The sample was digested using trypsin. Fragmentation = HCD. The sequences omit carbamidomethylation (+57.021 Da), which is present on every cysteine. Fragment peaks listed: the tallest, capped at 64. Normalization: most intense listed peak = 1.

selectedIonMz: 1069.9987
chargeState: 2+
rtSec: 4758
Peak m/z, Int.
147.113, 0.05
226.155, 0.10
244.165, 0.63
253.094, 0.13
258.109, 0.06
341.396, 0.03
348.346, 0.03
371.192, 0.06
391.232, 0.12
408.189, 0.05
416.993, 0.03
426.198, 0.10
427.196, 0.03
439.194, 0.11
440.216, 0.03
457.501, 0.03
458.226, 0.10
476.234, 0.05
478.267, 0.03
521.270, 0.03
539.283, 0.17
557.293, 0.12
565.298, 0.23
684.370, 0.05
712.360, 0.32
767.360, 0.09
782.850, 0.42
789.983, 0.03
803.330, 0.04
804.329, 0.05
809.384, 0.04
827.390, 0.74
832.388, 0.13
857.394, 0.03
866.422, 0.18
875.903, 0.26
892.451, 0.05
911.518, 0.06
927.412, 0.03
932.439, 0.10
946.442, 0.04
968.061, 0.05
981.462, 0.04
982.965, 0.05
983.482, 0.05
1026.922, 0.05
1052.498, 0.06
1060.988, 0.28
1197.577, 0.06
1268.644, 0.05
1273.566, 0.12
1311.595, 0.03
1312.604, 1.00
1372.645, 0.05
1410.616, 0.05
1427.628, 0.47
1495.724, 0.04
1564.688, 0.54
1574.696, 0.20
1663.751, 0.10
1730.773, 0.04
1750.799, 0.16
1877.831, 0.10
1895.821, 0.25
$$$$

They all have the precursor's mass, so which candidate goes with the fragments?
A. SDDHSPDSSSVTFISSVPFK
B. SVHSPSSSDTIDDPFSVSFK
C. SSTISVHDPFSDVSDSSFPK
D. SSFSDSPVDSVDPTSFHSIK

The answer is SSTISVHDPFSDVSDSSFPK, option C. Count the b and y ions that match: 2 for A, 1 for B, 25 for C and 2 for D.

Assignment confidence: confident, 99%
Peak annotations:
1312.604: y12
827.390: b8
244.165: y2
1564.688: y14
1427.628: y13
782.850: y14²⁺
712.360: b7
1060.988: precursor-H2O²⁺
875.903: y16²⁺
1895.821: b18
565.298: y5
1574.696: b15
866.422: y8
1750.799: y16
832.388: y15²⁺
253.094: int(HD)
391.232: y3
1273.566: b12
557.293: b6-H2O
439.194: int(SVHD)
1877.831: b18-H2O
226.155: y2-H2O
1663.751: y15
458.226: b5-H2O
932.439: y17²⁺
767.360: y7
258.109: b3-H2O
371.192: b4-H2O
1372.645: b13
684.370: a7
147.113: y1
982.965: y18²⁺
1410.616: y13-NH3
476.234: b5
809.384: b8-H2O
981.462: y9
1730.773: b17-H2O
478.267: y4